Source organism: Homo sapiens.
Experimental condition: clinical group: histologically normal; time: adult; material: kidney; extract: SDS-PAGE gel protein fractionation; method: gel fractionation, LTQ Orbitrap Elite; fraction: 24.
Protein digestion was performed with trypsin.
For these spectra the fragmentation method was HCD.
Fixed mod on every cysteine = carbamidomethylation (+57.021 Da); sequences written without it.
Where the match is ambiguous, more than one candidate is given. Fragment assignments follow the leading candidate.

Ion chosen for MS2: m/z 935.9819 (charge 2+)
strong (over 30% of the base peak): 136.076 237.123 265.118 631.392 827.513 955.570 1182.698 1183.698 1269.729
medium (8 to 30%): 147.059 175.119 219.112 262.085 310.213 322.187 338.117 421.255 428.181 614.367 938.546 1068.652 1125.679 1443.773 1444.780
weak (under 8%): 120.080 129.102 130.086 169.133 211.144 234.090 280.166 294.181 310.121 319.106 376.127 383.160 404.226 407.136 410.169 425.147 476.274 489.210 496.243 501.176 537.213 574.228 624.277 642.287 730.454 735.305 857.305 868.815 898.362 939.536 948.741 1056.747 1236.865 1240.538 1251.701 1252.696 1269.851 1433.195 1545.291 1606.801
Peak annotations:
ion	m/z
F immonium	120.080
Y immonium	136.076
y1	175.119
internal-PI	211.144
internal-PVP	294.181
internal-VPI	310.213
y2	322.187
y3-NH3	404.226
y3	421.255
y5-NH3	614.367
y5	631.392
y6	730.454
y7	827.513
y8-NH3	938.546
y8	955.570
y9	1068.652
y10	1125.679
y11	1182.698
y11 isotope	1183.698
y12-NH3	1252.696
y12	1269.729
Interpretation: [Carbamyl]-TYYMSGGLQPVPIVFR
ID confidence: 99%
Alternatives: none found
Calculated monoisotopic mass: 1869.9447 Da; Matched intensity: 57%; Backbone bonds with an ion: 11 of 15; Protein match: Pyruvate dehydrogenase E1 component subunit beta, mitochondrial (PDHB, P11177); Position in protein: 130-145; Taxon: Homo sapiens; Precursor neutral mass: 1869.949 Da; Order taken from the database: T1-M4, P12-I13